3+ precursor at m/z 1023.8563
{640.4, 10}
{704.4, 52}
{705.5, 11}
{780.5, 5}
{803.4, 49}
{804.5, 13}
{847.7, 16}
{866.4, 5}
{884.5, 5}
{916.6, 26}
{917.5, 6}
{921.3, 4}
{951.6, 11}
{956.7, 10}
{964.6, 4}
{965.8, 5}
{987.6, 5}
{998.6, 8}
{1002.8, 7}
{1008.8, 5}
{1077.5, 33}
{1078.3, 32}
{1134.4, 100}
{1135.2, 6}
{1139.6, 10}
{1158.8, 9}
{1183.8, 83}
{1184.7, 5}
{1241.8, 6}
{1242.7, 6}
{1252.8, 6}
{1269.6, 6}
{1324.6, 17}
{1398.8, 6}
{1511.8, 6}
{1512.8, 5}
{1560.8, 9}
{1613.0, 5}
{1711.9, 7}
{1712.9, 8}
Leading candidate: LPQGVEM[+15.9949]IMPGDNITVEAELIVPIAM[+15.9949]EK [more likely than not]; alternatively LPQGVEMIM[+15.9949]PGDNITVEAELIVPIAM[+15.9949]EK [less likely]
Too few site-determining ions to place the modification firmly.
Precursor neutral mass: 3068.547 Da
Identified fragments (first sequence): 704.4 is y6, 705.5 is y6 13C, 803.4 is y7, 804.5 is y7 13C, 847.7 is b16-H2O^2, 884.5 is b8, 916.6 is y8, 917.5 is y8 13C, 921.3 is b17^2, 956.7 is b18^2, 987.6 is a9, 998.6 is b9-NH3, 1077.5 is b20^2, 1134.4 is b21^2, 1158.8 is y10, 1183.8 is b22^2, 1324.6 is b25^2, 1398.8 is b13, 1511.8 is b14, 1512.8 is b14 13C, 1613.0 is b15, 1711.9 is b16, 1712.9 is b16 13C

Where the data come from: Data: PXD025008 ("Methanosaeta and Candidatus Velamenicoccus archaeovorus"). The sample: run type: fraction series; organism: Methanosaeta and Candidatus Velamenicoccus archaeovorus (enrichment culture); material: cells; medium: methanogenic medium with limonene as carbon source; extract: 10 000 S pellet (10kS cells); fraction: gel slice 01. Digested with trypsin. Which instrument and fragmentation? LTQ Orbitrap Velos and CID. Fragment masses are of low resolution, good to about 0.5 m/z.